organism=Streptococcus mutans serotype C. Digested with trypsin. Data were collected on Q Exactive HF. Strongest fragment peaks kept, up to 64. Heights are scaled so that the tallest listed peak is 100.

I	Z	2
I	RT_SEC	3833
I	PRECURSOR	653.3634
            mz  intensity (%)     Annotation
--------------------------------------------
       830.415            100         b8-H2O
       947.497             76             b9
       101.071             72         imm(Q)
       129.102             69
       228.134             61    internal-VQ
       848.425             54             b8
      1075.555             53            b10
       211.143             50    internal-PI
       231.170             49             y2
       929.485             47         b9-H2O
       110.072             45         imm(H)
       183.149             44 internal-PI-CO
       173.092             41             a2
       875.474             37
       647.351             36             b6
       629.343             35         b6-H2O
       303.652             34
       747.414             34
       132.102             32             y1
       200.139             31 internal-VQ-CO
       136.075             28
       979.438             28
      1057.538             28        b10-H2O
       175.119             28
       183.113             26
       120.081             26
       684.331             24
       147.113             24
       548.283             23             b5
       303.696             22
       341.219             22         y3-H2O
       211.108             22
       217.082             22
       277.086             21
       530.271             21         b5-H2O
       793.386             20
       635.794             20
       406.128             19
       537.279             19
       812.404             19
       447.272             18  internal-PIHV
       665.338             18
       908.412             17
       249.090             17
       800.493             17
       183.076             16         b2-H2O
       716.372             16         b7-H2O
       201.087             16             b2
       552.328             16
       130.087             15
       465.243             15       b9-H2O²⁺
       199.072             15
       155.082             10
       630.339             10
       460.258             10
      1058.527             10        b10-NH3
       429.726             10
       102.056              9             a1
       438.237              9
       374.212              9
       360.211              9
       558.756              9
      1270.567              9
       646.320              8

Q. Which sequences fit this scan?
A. EAPIHVSNVQVL
How sure: 99%

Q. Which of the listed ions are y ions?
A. y1 and y2.

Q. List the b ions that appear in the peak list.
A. b2, b5, b6, b8, b9 and b10.

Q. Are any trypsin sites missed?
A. No missed cleavages.